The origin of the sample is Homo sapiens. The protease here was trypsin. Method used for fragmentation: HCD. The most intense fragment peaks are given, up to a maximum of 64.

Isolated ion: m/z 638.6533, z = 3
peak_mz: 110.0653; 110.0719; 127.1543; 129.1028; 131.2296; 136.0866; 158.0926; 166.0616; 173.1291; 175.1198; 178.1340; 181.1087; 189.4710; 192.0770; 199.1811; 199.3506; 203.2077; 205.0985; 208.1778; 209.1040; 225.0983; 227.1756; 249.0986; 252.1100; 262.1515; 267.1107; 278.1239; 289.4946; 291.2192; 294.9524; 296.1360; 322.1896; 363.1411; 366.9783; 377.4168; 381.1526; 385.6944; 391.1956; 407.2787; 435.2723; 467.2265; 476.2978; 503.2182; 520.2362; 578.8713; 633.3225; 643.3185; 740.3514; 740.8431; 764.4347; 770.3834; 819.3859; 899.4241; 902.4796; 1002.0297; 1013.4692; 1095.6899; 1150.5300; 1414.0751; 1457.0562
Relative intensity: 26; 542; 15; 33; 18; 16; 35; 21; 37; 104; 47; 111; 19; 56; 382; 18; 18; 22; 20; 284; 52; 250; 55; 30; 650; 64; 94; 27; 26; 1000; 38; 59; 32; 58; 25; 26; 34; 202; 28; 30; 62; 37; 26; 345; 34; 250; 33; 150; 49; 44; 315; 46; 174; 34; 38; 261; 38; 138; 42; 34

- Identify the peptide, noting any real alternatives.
  ILAHSIEHNQ(+0.98)HIEESR
Probability: 0.90
Could also be: ILAHSIEHN(+0.98)QHIEESR, 0.10
Too few site-determining ions to place the modification firmly.

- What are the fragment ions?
  H immonium at 110.0719, y1-17 at 158.0926, y1 at 175.1198, internal AH-28 at 181.1087, a2 at 199.1811, internal AH at 209.1040, internal HS at 225.0983, b2 at 227.1756, internal EH-18 at 249.0986, y4-17^2+ at 252.1100, y2 at 262.1515, internal EH at 267.1107, internal AHS-18 at 278.1239, internal AHS at 296.1360, internal LAH at 322.1896, internal EHN-18 at 363.1411, internal EHN at 381.1526, y6^2+ at 385.6944, y3 at 391.1956, a4 at 407.2787, b4 at 435.2723, internal HSIE at 467.2265, y4 at 520.2362, y5 at 633.3225, y12^2+ at 740.3514, b7 at 764.4347, y6 at 770.3834, y7 at 899.4241, y8 at 1013.4692, y9 at 1150.5300